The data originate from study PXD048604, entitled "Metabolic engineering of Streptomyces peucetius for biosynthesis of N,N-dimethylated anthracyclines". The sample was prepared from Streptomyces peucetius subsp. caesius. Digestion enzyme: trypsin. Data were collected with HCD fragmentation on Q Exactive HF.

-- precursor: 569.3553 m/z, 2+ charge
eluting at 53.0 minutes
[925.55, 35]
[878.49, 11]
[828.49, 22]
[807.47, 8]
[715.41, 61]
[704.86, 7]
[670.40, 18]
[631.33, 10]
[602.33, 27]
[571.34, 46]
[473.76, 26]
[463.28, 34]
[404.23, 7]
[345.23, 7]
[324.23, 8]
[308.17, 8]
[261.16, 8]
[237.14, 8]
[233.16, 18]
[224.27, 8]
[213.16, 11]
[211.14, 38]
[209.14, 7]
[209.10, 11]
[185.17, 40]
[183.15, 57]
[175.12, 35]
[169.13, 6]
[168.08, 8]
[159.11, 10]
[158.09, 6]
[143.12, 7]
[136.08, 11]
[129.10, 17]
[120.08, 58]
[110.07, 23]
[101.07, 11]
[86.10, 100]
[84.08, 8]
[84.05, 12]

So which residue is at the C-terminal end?
Arginine (R)

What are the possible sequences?
IVPLLQEVAR
P(correct): 99%

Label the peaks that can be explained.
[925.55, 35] y8
[878.49, 11] ?
[828.49, 22] y7
[807.47, 8] ?
[715.41, 61] y6
[704.86, 7] ?
[670.40, 18] ?
[631.33, 10] ?
[602.33, 27] y5
[571.34, 46] ?
[473.76, 26] ?
[463.28, 34] y8++
[404.23, 7] ?
[345.23, 7] y3
[324.23, 8] internal PLL
[308.17, 8] ?
[261.16, 8] ?
[237.14, 8] ?
[233.16, 18] ?
[224.27, 8] ?
[213.16, 11] b2
[211.14, 38] internal PL
[209.14, 7] ?
[209.10, 11] ?
[185.17, 40] a2
[183.15, 57] internal PL-CO
[175.12, 35] y1
[169.13, 6] ?
[168.08, 8] ?
[159.11, 10] ?
[158.09, 6] y1-NH3
[143.12, 7] ?
[136.08, 11] ?
[129.10, 17] ?
[120.08, 58] ?
[110.07, 23] ?
[101.07, 11] immonium Q
[86.10, 100] immonium L/I
[84.08, 8] ?
[84.05, 12] immonium E-H2O

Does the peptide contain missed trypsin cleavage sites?
None present.

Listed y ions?
y1, y3, y5, y6, y7 and y8.